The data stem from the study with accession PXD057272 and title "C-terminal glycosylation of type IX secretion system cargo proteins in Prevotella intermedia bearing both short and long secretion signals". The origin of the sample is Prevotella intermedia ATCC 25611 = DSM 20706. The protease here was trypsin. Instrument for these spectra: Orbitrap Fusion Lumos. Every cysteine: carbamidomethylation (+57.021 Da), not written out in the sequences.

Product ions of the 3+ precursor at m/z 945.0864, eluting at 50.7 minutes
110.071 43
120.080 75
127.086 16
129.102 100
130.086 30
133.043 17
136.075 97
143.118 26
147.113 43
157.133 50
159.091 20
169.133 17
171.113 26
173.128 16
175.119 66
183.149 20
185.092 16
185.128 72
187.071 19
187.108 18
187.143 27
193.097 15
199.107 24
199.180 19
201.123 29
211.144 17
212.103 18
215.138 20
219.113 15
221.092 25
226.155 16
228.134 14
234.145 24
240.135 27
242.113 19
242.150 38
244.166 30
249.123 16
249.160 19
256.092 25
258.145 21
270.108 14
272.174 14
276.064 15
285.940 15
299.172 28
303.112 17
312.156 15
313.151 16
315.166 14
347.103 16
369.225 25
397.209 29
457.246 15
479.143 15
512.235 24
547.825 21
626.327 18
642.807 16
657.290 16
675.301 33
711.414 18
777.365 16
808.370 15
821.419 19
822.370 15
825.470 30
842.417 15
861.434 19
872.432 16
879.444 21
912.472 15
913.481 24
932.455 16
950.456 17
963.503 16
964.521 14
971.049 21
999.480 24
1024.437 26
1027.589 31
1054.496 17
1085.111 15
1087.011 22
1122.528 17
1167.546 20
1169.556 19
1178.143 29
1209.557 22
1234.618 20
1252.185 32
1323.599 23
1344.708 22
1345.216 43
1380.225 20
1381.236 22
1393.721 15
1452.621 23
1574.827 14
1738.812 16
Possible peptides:
  IAMDCAASEFATLENGKW[Oxidation]FYDYSK (0.90)
PTMs: oxidation on W18 | Calculated mass: 2832.2411 Da | Matched intensity: 32% | Cleavages seen: 10 of 23 | From protein: Enolase (eno, A0A2A6EF08) | Residues: 238-261 | Species: Prevotella intermedia | Precursor neutral mass: 2832.237 Da | Residues the ladder does not order: I1-A2, M3-E14, G16-K17
Fragment annotation: 120.080 = immonium F, 129.102 = y1-H2O, 130.086 = y1-NH3, 133.043 = immonium C(cam), 136.075 = immonium Y, 147.113 = y1, 157.133 = a2, 159.091 = immonium W, 185.128 = b2, 199.107 = y3 2+, 234.145 = y2, 303.112 = int(CAA), 347.103 = int(DCA), 397.209 = y3, 512.235 = y4, 657.290 = y5-H2O, 675.301 = y5, 822.370 = y6, 1024.437 = y7, 1209.557 = y9, 1323.599 = y10